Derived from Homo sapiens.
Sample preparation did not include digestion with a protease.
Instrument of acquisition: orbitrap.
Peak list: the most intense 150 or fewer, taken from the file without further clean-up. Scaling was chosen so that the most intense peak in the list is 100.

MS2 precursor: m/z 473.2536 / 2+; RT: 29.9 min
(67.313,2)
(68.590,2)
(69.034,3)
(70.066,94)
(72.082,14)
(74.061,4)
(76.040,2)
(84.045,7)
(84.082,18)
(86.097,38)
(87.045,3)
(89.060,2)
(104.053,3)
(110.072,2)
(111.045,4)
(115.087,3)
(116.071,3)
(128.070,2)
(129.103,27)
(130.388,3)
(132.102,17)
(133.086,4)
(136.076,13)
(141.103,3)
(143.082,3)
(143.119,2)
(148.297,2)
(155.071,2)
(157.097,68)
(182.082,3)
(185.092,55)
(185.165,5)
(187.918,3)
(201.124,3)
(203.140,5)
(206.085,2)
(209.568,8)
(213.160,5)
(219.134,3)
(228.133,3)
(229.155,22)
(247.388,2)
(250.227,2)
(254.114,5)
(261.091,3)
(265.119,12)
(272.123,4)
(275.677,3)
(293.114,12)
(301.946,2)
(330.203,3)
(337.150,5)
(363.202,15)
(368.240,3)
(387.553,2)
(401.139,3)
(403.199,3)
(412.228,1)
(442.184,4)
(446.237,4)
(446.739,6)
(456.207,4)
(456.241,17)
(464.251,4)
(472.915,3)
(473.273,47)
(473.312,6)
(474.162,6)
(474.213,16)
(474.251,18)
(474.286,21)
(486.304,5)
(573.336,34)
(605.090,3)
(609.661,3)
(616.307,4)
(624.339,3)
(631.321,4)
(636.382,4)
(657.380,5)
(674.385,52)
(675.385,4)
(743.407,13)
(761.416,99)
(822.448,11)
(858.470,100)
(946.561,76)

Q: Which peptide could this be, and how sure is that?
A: SPSTSRTPL
Confidence in the match: 99%

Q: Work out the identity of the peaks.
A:
immonium P 70.066
immonium T 74.061
immonium L/I 86.097
y1 132.102
a2 157.097
b2 185.092
y2 229.155
b3-H2O 254.114
b3 272.123
y3 330.203
internal TSRT 446.237
parent-H2O^2 464.251
y4 486.304
y5 573.336
b6 616.307
y6 674.385
y6 iso1 675.385
y7-H2O 743.407
y7 761.416
y8 858.470